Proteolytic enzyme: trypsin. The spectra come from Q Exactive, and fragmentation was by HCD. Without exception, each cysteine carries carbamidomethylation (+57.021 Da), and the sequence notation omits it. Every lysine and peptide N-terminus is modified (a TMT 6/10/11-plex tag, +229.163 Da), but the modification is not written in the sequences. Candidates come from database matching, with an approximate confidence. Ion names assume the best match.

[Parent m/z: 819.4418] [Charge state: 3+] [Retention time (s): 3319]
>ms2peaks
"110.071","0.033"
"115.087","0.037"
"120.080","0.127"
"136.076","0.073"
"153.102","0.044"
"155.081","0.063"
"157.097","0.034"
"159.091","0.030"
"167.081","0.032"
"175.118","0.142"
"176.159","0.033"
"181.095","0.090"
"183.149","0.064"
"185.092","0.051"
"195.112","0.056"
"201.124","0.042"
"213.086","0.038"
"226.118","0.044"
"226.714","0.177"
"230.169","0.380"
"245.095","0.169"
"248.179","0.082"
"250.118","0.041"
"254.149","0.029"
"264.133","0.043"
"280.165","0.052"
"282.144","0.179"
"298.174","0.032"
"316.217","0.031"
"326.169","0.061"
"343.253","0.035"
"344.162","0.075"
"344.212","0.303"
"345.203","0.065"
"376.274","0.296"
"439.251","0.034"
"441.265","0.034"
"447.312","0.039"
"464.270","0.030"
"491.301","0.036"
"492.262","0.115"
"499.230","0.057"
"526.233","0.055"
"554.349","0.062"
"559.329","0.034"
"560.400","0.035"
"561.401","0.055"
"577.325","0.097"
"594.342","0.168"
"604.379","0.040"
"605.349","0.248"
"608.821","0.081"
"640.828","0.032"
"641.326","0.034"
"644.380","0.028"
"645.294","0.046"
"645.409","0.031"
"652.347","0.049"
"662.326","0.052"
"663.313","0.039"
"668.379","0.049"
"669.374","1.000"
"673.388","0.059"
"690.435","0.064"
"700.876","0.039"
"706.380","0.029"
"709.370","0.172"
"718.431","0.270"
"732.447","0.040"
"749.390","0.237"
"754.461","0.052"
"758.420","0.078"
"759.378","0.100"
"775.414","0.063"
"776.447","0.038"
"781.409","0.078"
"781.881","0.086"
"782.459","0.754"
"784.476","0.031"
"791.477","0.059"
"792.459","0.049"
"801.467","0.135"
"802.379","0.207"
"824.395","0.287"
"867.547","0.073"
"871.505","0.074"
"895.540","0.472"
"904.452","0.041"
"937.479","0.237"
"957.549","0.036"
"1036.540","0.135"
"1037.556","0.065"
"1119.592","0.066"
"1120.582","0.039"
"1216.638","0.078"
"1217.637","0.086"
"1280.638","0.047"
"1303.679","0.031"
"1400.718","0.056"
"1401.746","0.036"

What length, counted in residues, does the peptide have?
Number of residues: 17.

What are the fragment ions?
m/z 157.10: PS-CO internal
m/z 159.09: W immonium
m/z 167.08: PS-H2O internal
m/z 185.09: PS internal
m/z 195.11: PP internal
m/z 230.17: whole tag
m/z 245.10: PM(ox) internal
m/z 264.13: PPS-H2O internal
m/z 282.14: PPS internal
m/z 316.22: a(1)
m/z 326.17: PLD internal
m/z 344.16: PM(ox)V internal
m/z 344.21: b(1)
m/z 376.27: y(1)
m/z 439.25: PLDL internal
m/z 441.27: b(2)
m/z 526.23: PPSPM(ox) internal
m/z 554.35: b(3)
m/z 594.34: y(2)
m/z 608.82: y(8)-CH4SO++
m/z 640.83: y(8)++
m/z 641.33: PSPM(ox)VL internal
m/z 652.35: b(4)-NH3
m/z 669.37: b(4)
m/z 709.37: y(3)
m/z 754.46: a(5)
m/z 782.46: b(5)
m/z 824.40: y(4)
m/z 867.55: a(6)
m/z 895.54: b(6)
m/z 937.48: y(5)
m/z 1036.54: y(6)
m/z 1037.56: y(6) isotope
m/z 1119.59: y(7)-CH4SO
m/z 1120.58: y(7)-CH4SO isotope
m/z 1216.64: y(8)-CH4SO
m/z 1217.64: y(8)-CH4SO isotope
m/z 1280.64: y(8)
m/z 1303.68: y(9)-CH4SO
m/z 1400.72: y(10)-CH4SO

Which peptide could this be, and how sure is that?
#1 NPLDLLPPSPM(ox)VLDDW(diox)K (prob. 0.90)

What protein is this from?
Probable elongation factor 1-gamma 1 (At1g09640, O04487), residues 256 to 272 (other genes whose proteins hold it: 4).